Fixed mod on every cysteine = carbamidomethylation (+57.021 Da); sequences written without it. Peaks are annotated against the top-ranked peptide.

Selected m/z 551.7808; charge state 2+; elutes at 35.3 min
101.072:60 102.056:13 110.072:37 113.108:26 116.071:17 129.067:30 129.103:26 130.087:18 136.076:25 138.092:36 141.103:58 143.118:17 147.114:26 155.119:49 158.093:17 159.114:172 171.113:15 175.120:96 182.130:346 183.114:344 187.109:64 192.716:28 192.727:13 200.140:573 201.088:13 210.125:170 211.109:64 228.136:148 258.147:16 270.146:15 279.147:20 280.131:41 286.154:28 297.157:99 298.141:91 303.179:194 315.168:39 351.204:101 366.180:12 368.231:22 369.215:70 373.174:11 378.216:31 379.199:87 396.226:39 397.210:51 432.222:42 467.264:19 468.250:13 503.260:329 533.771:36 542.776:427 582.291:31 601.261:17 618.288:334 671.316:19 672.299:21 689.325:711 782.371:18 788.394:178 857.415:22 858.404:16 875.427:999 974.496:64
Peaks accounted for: y1 +R (175.120); y2 +Q (303.179); y3 +E (432.222); y4 +A (503.260); y5 +D (618.288); y6 +A (689.325); y7 +V (788.394); y8 +S (875.427); y9 +V (974.496); b2 +QV (228.136); b3 +S (315.168); y1-NH3 (158.093); y2-NH3 (286.154); y5-NH3 (601.261); y6-H2O (671.316); y6-NH3 (672.299); y8-H2O (857.415); y8-NH3 (858.404); b2-H2O (210.125); b2-NH3 (211.109); b3-H2O (297.157); b3-NH3 (298.141); b4-H2O (396.226); b4-NH3 (397.210); b5-H2O (467.264); b5-NH3 (468.250); b6-H2O (582.291); b8-H2O (782.371); a1 (101.072); a2 (200.140); prec-H2O^2 (542.776); int VA-CO (143.118); int VS-CO (159.114); int VA (171.113); int VS (187.109); int AE (201.088); int SVA (258.147); int SVAD (373.174); imm E (102.056)
Possible identities:
* QVSVADAEQR [very high, 99%]
Modifications: none
Molecular formula: C44H75N15O18
Calculated mass: 1101.5415 Da
Precursor error: +5.1 ppm
Cleavages seen: 9 of 9
Protein: Keratin, type II cytoskeletal 4 (KRT4, P19013)
Residues: 380-389
Neutral mass: 1101.547 Da

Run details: The origin of the sample is Homo sapiens. Recorded for this sample: material: saliva; clinical group: healthy. Fragmentation used: HCD.